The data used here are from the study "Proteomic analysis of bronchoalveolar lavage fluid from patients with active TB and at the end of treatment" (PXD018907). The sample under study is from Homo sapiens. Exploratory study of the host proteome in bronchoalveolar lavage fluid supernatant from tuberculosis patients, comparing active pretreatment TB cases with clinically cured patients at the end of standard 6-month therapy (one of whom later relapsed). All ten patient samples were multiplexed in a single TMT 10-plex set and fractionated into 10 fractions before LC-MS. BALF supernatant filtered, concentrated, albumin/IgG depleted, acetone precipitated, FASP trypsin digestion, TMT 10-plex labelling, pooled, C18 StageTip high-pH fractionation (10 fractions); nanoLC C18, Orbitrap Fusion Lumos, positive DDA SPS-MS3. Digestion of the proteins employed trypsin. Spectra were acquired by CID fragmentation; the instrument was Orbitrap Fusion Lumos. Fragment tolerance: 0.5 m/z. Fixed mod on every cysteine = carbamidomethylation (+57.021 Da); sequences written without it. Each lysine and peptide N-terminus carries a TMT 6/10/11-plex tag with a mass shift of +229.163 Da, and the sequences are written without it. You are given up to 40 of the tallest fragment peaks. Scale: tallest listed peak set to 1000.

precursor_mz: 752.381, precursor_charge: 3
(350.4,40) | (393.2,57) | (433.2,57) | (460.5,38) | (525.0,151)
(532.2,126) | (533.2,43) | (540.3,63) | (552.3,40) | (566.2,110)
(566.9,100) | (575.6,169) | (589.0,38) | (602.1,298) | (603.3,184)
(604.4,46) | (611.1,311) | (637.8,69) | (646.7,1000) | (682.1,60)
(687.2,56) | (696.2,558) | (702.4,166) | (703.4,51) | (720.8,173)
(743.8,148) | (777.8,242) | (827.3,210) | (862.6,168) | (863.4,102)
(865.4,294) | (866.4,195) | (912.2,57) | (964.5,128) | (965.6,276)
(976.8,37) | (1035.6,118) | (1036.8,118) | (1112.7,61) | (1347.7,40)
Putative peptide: QGHFYGETAAVYVAVEER
Posterior probability: 99%
Theoretical neutral mass: 2254.1221 Da
Backbone bonds with an ion: 13 of 17
Protein: Polymeric immunoglobulin receptor (PIGR, P01833)
Neutral mass: 2254.121 Da
Annotated peaks:
433.2	y3+ +EER
532.2	y4+ +V
603.3	y5+ +A
702.4	y6+ +V
865.4	y7+ +Y
964.5	y8+ +V
1035.6	y9+ +A
552.3	b3+ +QGH
350.4	b4++ +F
460.5	b6++ +YG
525.0	b7++ +E
575.6	b8++ +T
611.1	b9++ +A
646.7	b10++ +A
696.2	b11++ +V
777.8	b12++ +Y
827.3	b13++ +V
862.6	b14++ +A
976.8	b16++ +VE
602.1	b9-H2O++
533.2	y4+ 13C
703.4	y6+ 13C
866.4	y7+ 13C